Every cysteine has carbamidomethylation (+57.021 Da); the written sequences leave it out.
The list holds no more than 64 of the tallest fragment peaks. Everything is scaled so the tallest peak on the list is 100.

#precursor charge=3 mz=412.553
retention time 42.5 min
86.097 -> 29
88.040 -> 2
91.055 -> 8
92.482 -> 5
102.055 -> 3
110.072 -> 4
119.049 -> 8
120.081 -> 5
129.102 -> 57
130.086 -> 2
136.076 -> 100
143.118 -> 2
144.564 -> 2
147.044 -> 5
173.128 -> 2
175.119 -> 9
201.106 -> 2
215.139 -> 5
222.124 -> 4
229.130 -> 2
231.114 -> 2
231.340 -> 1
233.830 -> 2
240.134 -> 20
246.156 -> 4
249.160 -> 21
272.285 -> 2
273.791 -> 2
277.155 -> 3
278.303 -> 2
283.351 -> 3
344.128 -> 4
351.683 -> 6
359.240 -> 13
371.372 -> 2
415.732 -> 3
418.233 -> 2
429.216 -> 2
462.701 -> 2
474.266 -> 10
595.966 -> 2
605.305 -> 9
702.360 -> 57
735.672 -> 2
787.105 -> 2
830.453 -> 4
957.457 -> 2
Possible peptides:
* YLEKPMDIAR (0.99)
Modifications: none
Elemental formula: C55H90N14O16S
Monoisotopic mass: 1234.6380 Da
Intensity explained: 64%
Source protein: Signal transducer and activator of transcription (stat3, A0A8C4NU05)
Residues: 94-103
Neutral mass: 1234.637 Da
Order taken from the database: Y1-L2
Assignments: 175.119 is y1 | 246.156 is y2 | 359.240 is y3 | 474.266 is y4 | 605.305 is y5 | 702.360 is y6 | 351.683 is y6²⁺ | 830.453 is y7 | 415.732 is y7²⁺ | 277.155 is b2 | 229.130 is y2-NH3 | 249.160 is a2 | 344.128 is int PMD | 86.097 is immonium L/I | 88.040 is immonium D | 102.055 is immonium E | 136.076 is immonium Y

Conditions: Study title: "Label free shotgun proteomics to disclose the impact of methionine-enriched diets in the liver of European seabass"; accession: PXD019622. Sample species: Dicentrarchus labrax. Experimental condition: material: liver; time: 85 days of feeding. The digestion used trypsin. Measured on Q Exactive.